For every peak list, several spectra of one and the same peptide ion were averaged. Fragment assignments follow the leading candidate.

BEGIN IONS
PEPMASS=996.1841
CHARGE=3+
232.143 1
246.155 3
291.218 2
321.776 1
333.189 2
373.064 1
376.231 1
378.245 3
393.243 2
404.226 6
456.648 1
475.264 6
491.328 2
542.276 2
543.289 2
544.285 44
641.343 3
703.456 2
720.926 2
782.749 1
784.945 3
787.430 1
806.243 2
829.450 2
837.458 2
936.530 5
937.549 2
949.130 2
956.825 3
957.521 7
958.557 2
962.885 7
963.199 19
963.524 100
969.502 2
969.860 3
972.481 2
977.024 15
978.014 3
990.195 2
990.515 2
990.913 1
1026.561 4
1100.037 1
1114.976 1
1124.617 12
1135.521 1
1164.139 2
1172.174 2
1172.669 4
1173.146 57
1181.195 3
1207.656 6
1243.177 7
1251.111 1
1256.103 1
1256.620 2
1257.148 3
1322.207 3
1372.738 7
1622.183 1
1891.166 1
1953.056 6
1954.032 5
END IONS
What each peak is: 246.16 = b(1), 291.22 = y(1), 333.19 = b(2), 376.23 = a(3), 378.25 = y(2), 393.24 = internal PPVV, 404.23 = b(3), 475.26 = b(4), 491.33 = y(3), 544.29 = b(5)-H3PO4, 641.34 = b(6)-H3PO4, 720.93 = y(11)++, 784.95 = y(12)++, 837.46 = b(8)-H3PO4, 936.53 = b(9)-H3PO4, 937.55 = b(9)-H3PO4 isotope, 963.52 = p-H3PO4+++, 977.02 = y(16)++, 990.20 = p-H2O+++, 990.52 = p-NH3+++, 1026.56 = y(17)++, 1124.62 = y(19)++, 1164.14 = y(20)-H2O++, 1173.15 = y(20)++, 1207.66 = y(21)-H3PO4++, 1243.18 = y(22)-H3PO4++, 1256.62 = y(21)++, 1322.21 = y(24)-H3PO4++, 1953.06 = y(16), 1954.03 = y(16) isotope
Peptide: [+144.1021]-TSAAS[+79.9663]PPVVPSAEQPRPIVEEELSK[+144.1021]
Confidence: 99%
Mods: an iTRAQ 4-plex tag on the N-terminus, phosphorylation on S5 and an iTRAQ 4-plex tag on K25
Molecular formula: C122[13C]6H213N32[15N]2O45P
Calculated mass: 2985.5304 Da
Order not fixed by the main ion series: P7-V8, P10-E13, P15-E22

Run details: The sample is from Mus musculus. These are HCD spectra.